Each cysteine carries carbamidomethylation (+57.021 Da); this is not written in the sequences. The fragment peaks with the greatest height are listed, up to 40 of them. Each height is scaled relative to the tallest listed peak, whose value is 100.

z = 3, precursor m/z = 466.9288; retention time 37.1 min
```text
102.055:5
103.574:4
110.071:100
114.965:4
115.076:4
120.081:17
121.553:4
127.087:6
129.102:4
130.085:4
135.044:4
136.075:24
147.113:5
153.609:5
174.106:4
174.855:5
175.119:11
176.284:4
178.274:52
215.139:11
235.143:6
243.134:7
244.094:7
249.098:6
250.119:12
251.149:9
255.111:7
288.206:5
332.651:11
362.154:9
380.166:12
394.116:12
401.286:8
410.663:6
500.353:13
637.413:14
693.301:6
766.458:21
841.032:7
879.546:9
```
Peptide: LENYIEHVLLR
Est. probability: 99%
Next best: nothing close
Chemical formula: C64H103N17O18
Precursor error: -1.5 ppm
Explained intensity: 51%
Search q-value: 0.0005
Neutral mass: 1397.765 Da
Cleavage: one end was not made by the enzyme
Order not fixed by the main ion series: L1-E2, N3-Y4
Peak annotations: 110.071 = H immonium | 136.075 = Y immonium | 766.458 = y6 | 637.413 = y5 | 500.353 = y4 | 215.139 = a2 | 175.119 = y1 | 879.546 = y7 | 401.286 = y3 | 243.134 = b2 | 244.094 = int EN | 288.206 = y2 | 102.055 = E immonium

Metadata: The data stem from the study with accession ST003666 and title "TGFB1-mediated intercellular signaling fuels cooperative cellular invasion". The biological material was derived from Homo sapiens. Recorded for this sample: material: conditioned medium; strain: leader subpopulation. Cleaved with trypsin. Fragmentation by HCD; spectra measured on Thermo Orbitrap Fusion Lumos Tribrid.